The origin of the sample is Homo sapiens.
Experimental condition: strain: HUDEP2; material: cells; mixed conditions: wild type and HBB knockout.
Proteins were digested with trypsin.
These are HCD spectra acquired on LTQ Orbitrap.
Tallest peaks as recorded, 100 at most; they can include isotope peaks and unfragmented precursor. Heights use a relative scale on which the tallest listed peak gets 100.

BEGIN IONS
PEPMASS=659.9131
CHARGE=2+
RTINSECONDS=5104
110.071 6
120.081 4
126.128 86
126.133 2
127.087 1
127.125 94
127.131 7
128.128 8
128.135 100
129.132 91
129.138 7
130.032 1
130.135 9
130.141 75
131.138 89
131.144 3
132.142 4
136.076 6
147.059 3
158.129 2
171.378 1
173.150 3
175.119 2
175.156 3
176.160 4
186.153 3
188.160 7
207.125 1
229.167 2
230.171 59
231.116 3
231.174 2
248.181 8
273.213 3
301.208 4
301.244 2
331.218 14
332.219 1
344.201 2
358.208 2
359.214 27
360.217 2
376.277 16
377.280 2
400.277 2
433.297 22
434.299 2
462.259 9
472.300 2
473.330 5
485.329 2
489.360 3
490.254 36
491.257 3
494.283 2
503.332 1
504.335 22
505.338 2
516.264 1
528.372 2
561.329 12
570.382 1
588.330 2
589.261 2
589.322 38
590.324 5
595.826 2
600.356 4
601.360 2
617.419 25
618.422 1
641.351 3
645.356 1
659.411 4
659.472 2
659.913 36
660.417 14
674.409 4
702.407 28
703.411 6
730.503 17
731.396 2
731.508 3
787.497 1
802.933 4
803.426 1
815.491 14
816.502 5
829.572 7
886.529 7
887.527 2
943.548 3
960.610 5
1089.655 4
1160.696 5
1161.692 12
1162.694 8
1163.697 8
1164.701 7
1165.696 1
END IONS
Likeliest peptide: [TMT6plex]-EMVILAGK[TMT6plex]
Certainty: 99%
Modifications: a TMT 6/10/11-plex tag on the N-terminus and a TMT 6/10/11-plex tag on K8; Molecular formula: C54[13C]8H109N11[15N]2O15S; Precursor mass error: +1.6 ppm; Bonds covered: 7 of 7; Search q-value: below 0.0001; Taxon: Homo sapiens; Measured neutral mass: 1317.812 Da; Order not shown by the fragments: none
Fragment matches:
126.128 reporter ion
126.133 reporter ion
127.125 reporter ion
127.131 reporter ion
128.128 reporter ion
128.135 reporter ion
129.132 reporter ion
129.138 reporter ion
130.135 reporter ion
130.141 reporter ion
131.138 reporter ion
131.144 reporter ion
132.142 reporter ion M+1
230.171 intact tag
231.116 int MV
231.174 intact tag M+1
331.218 a1
332.219 a1 M+1
344.201 int MVI
359.214 b1
360.217 b1 M+1
376.277 y1
377.280 y1 M+1
433.297 y2
434.299 y2 M+1
462.259 a2
472.300 y7-NH3++
490.254 b2
491.257 b2 M+1
504.335 y3
505.338 y3 M+1
561.329 a3
589.322 b3
590.324 b3 M+1
617.419 y4
618.422 y4 M+1
659.913 prec++
660.417 prec++ M+1
674.409 a4
702.407 b4
703.411 b4 M+1
730.503 y5
731.508 y5 M+1
787.497 a5
815.491 b5
816.502 b5 M+1
829.572 y6
886.529 b6
887.527 b6 M+1
943.548 b7
960.610 y7